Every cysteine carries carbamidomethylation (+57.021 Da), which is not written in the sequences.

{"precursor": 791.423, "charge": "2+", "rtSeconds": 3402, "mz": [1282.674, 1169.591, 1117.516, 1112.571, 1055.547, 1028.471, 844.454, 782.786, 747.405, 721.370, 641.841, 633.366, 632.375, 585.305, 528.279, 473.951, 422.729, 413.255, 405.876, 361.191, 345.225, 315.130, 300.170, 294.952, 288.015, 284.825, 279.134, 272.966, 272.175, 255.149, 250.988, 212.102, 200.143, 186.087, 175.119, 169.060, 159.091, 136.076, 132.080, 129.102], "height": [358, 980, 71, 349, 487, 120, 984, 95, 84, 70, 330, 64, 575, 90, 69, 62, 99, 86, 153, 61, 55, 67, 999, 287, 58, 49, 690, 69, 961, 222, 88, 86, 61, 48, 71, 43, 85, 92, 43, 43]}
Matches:
  WLIGGPNPN[Deamidated]SLSGIR [99%]
Molecular formula: C71H112N20O21
Theoretical neutral mass: 1580.8311 Da
Protein: Trehalase (TREH, O43280)
Species: Homo sapiens
Peak identities: Imm-W 159.091, y1 175.119, int. PN 212.102, a2 272.175, b2 300.170, y3 345.225, b3 413.255, y8^2 422.729, y10^2 528.279, y12^2 585.305, y6 632.375, y13^2 641.841, b7-17 721.370, y7 747.405, y8 844.454, y10 1055.547, y11 1112.571, y12 1169.591, y13 1282.674

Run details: The sample originates from Homo sapiens. Protease: trypsin. MS2 fragmentation method: HCD.